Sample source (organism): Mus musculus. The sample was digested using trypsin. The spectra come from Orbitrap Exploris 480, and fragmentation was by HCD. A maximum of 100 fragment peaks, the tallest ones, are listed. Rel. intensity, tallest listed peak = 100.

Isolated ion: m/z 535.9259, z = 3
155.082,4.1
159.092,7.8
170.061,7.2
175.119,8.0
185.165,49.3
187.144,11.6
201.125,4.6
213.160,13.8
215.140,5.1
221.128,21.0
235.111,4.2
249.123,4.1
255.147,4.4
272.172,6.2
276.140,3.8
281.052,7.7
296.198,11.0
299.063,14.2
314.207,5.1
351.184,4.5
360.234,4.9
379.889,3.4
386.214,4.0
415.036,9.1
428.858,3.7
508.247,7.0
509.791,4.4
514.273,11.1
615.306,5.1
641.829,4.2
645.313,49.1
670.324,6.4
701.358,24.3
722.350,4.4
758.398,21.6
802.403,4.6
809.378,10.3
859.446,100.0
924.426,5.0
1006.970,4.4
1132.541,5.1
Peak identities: 701.358: y6 | 221.128: a2 | 175.119: y1 | 159.092: W immonium | 670.324: y12-H2O²⁺ | 1132.541: y10 | 615.306: y11²⁺ | 360.234: y3 | 802.403: y7 | 351.184: y6²⁺ | 249.123: b2
Likeliest peptide: TFQPGSWTPEDGKR [99%]
Modified residues: none | Formula: C71H104N20O23 | Calculated mass: 1604.7583 Da | Error: -1.5 ppm | Matched intensity: 20% | Bond coverage: 7 of 13 | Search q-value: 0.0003 | Protein: NADH dehydrogenase [ubiquinone] 1 alpha subcomplex assembly factor 2 (Ndufaf2, Q59J78) | Location: 152-165 | Observed mass: 1604.756 Da | Order taken from the database: T1-F2, G5-W7, P9-D11, G12-K13